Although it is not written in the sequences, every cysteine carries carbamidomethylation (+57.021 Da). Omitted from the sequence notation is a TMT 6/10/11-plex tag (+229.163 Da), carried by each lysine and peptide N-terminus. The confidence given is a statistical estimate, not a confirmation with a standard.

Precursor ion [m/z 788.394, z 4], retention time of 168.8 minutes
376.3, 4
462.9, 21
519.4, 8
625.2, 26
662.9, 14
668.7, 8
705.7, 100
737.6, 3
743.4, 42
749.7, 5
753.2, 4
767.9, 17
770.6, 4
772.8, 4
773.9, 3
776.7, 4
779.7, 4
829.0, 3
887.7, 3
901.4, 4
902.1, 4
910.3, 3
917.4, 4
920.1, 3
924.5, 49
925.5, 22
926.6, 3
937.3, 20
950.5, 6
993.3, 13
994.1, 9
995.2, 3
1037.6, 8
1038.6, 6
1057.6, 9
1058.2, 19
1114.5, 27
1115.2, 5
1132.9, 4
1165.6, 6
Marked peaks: 924.5 = y7, 462.9 = y7++, 1037.6 = y8 +L, 519.4 = y8++, 1165.6 = y9 +Q, 753.2 = b10++, 937.3 = b14++, 625.2 = b14+++, 662.9 = b15+++ +L, 1057.6 = b16++ +Q, 705.7 = b16+++, 1114.5 = b17++ +L, 743.4 = b17+++, 925.5 = y7 M+1, 1038.6 = y8 M+1
What it could be:
1. DQHDTFFLRDPAEALQLPM(+15.99)DYVQR	strong, 90%
Formula: C137[13C]4H213N36[15N]O43S
Calculated mass: 3149.5443 Da
Intensity explained: 72%
Bonds covered: 5 of 23
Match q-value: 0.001
Source protein: Phenylalanine--tRNA ligase alpha subunit (FARSA, Q9Y285)
Precursor neutral mass: 3149.547 Da
Order not shown by the fragments: D1-D10, P11-A14, P18-R24

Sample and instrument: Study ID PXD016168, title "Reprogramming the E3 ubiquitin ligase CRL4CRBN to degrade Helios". The sample was obtained from Homo sapiens. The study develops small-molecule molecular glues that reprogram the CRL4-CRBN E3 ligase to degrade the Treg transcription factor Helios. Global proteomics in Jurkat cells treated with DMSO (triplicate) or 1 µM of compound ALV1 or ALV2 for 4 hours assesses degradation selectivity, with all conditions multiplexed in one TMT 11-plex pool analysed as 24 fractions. Conditions of this sample: run type: fraction series; strain: Jurkat; material: cells; health: T-cell acute lymphoblastic leukemia cell line; time: 4 hours; tmt channels: vehicle (DMSO) x3, ALV1 1 µM, ALV2 1 µM; fraction: 12. Digestion of the proteins employed trypsin. Fragmentation by CID; spectra measured on Orbitrap Fusion Lumos. Fragment masses are of low resolution, good to about 0.5 m/z.